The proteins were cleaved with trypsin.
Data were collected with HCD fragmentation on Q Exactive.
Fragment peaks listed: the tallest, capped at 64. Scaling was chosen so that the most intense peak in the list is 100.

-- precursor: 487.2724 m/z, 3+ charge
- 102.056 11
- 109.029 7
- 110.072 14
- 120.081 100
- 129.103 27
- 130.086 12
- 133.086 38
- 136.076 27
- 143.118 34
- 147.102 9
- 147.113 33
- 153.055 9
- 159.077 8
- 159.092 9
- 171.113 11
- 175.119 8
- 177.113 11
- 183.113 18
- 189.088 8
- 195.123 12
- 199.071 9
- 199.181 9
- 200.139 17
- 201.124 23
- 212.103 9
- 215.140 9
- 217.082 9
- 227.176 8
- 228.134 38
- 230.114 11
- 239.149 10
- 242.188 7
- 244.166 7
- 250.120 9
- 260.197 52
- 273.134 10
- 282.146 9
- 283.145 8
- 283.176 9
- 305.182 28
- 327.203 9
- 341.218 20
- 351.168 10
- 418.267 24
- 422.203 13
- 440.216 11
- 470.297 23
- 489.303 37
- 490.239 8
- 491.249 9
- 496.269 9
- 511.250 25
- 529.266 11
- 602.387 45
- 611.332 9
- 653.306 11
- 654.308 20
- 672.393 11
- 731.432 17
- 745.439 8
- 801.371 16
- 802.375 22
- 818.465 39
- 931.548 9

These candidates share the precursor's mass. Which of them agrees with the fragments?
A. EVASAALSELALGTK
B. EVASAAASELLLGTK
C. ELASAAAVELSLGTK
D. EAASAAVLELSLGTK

The peptide is EVASAALSELALGTK (A).

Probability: 99%
Peaks accounted for: a1 at 102.056; y1-H2O at 129.103; y1-NH3 at 130.086; y1 at 147.113; a2 at 201.124; int(ASA-H2O) at 212.103; int(ASA) at 230.114; b3-H2O at 282.146; y3 at 305.182; y4 at 418.267; b5-H2O at 440.216; y5 at 489.303; b6-H2O at 511.250; b6 at 529.266; y6 at 602.387; y7 at 731.432; y8 at 818.465; y9 at 931.548